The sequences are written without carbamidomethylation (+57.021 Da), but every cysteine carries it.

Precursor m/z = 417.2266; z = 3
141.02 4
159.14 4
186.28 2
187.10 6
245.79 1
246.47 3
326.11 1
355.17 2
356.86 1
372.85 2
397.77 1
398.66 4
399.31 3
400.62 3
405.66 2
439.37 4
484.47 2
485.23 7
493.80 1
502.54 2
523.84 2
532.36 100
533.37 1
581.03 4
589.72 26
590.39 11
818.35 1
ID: ADWNIFKEVK, secure, 99%
Error: +6.1 ppm
Matched intensity: 74%
Bond coverage: 4 of 9
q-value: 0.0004
Observed mass: 1248.658 Da
Order taken from the database: N4-E8, V9-K10
Explained peaks:
141.02 4 ?
159.14 4 ?
186.28 2 ?
187.10 6 b2
245.79 1 ?
246.47 3 ?
326.11 1 ?
355.17 2 ?
356.86 1 ?
372.85 2 b3
397.77 1 ?
398.66 4 ?
399.31 3 ?
400.62 3 ?
405.66 2 ?
439.37 4 y7^2
484.47 2 ?
485.23 7 y4-18
493.80 1 ?
502.54 2 b8^2
523.84 2 ?
532.36 100 y8^2
533.37 1 ?
581.03 4 ?
589.72 26 y9^2
590.39 11 ?
818.35 1 ?

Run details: Sample species: Trichococcus patagoniensis. Sample details: strain: DSM 18806T; material: cells; treatment: growth at 30 °C; extract: French press lysate, in-gel tryptic digest; fraction: gel slice c. The sample was digested using trypsin. MS2 spectra: CID, acquired on LTQ Orbitrap. The fragment scans are low resolution (about ±0.5 m/z).